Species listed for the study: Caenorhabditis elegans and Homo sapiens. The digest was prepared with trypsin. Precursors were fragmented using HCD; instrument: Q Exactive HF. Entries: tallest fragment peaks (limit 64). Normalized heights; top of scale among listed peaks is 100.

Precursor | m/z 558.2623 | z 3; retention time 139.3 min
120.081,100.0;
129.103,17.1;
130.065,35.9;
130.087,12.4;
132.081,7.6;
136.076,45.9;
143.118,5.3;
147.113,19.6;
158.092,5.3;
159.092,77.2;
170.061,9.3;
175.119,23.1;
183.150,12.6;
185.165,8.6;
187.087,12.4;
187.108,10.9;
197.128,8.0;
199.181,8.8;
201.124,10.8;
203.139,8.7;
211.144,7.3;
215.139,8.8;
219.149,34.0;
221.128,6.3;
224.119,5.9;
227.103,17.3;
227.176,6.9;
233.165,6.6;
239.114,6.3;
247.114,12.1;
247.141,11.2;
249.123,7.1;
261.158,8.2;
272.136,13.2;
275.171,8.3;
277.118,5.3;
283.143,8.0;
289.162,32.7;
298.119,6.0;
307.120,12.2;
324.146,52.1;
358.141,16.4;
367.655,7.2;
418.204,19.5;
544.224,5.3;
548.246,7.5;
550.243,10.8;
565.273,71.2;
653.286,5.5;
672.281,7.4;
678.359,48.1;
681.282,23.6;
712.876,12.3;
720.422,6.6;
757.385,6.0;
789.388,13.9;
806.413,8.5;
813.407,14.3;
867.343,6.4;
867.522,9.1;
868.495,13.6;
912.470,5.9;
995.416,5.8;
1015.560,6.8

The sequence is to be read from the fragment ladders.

The precursor appears at m/z 558.2623 with charge 3+; its neutral mass is 1671.765 Da.

Take water plus a proton (19.018) as the start and read the y series from the C-terminus:
y1 175.119: +156.101 = R
y2 289.162: +114.043 = N
y3 418.204: +129.042 = E
y4 565.273: +147.069 = F
y5 678.359: +113.086 = L/I
y6 806.413: +128.054 = Q
Between the last y ion and the whole peptide (MH+): 866.36 = residues left unassigned

b ions read from the N-terminal end; the starting point is a proton (1.007):
b2 324.146: +323.139 = a gap, perhaps H + W
b4 550.243: +226.097 = a gap, perhaps E + P
b5 681.282: +131.039 = M
b7 995.416: +314.134 = a gap, perhaps Q + W

Between the cleavages of b 681.282 and y 806.413, by the precursor mass: 186.08 = W

Partial sequence: <323.139><226.097>MWQLFENR. Leu and Ile weigh the same, so both are written L.

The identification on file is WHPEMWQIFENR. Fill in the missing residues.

323.139: WH, 323.138 by calculation
226.097: PE, 226.095 by calculation
Peptide mass: 1671.762 Da (calculated).

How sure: secure
Labelled peaks:
m/z 120.08: F immonium
m/z 158.09: y1-NH3
m/z 159.09: W immonium
m/z 175.12: y1
m/z 227.10: internal PE
m/z 233.17: internal IF-CO
m/z 249.12: internal FE-CO
m/z 261.16: internal IF
m/z 272.14: y2-NH3
m/z 277.12: internal FE
m/z 283.14: y4++
m/z 289.16: y2
m/z 324.15: b2
m/z 358.14: internal PEM
m/z 418.20: y3
m/z 544.22: internal PEMW
m/z 548.25: y4-NH3
m/z 550.24: b4
m/z 565.27: y4
m/z 653.29: a5
m/z 672.28: internal PEMWQ
m/z 678.36: y5
m/z 681.28: b5
m/z 789.39: y6-NH3
m/z 806.41: y6
m/z 995.42: b7